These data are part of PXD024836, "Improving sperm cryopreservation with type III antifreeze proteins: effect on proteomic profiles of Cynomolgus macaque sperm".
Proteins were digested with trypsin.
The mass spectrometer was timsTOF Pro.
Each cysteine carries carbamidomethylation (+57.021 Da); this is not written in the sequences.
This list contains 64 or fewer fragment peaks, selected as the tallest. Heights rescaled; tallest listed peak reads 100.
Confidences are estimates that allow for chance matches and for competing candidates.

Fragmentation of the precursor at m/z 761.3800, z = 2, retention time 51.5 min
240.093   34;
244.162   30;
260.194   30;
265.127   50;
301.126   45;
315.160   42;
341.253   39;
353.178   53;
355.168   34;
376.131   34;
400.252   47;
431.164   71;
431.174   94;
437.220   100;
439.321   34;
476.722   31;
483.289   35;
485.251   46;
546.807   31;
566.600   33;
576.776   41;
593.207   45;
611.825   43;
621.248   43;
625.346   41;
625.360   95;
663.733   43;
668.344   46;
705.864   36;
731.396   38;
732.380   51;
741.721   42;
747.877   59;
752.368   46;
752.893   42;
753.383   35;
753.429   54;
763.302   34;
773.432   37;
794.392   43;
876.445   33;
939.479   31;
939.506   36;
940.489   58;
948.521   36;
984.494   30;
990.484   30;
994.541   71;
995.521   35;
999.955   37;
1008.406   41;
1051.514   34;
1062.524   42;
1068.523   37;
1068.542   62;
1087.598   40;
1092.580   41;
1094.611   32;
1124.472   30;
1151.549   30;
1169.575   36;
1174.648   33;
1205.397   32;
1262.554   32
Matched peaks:
260.194: y2
625.360: y5
753.429: y6
939.506: y7
1068.542: y8
1169.575: y9
705.864: y11++
240.093: b2
353.178: b3
1262.554: b10
1051.514: y8-NH3
1151.549: y9-H2O
576.776: y9-NH3++
752.368: prec-H2O++
Leading candidate: (pyro)-QQLTEWQDLHLK (0.99)
Monoisotopic mass: 1520.7623 Da
Bonds covered: 8 of 11
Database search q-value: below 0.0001
Neutral mass: 1520.745 Da
Residues the ladder does not order: D8-H10, L11-K12